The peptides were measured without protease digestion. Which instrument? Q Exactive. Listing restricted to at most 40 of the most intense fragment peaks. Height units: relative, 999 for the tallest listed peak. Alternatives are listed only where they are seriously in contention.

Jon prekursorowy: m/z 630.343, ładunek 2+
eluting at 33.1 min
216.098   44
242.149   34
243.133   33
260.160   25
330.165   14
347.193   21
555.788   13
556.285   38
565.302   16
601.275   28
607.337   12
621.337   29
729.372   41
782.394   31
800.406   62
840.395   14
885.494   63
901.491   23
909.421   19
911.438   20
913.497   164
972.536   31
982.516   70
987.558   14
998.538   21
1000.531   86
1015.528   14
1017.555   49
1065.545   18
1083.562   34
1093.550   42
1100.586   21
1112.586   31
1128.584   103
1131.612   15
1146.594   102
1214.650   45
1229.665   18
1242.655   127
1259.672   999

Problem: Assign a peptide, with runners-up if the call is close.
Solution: SPRMEKALSQL (confidence 99%)

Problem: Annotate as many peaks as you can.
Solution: 242.149 = y2-18, 243.133 = y2-17, 260.160 = y2, 330.165 = y3-17, 347.193 = y3, 555.788 = b10-18^2, 556.285 = b10-17^2, 601.275 = b5, 621.337 = parent-18^2, 729.372 = b6, 782.394 = b7-18, 800.406 = b7, 885.494 = a8, 901.491 = y8-18, 913.497 = b8, 972.536 = a9, 982.516 = b9-18, 1000.531 = b9, 1100.586 = a10, 1128.584 = b10, 1259.672 = parent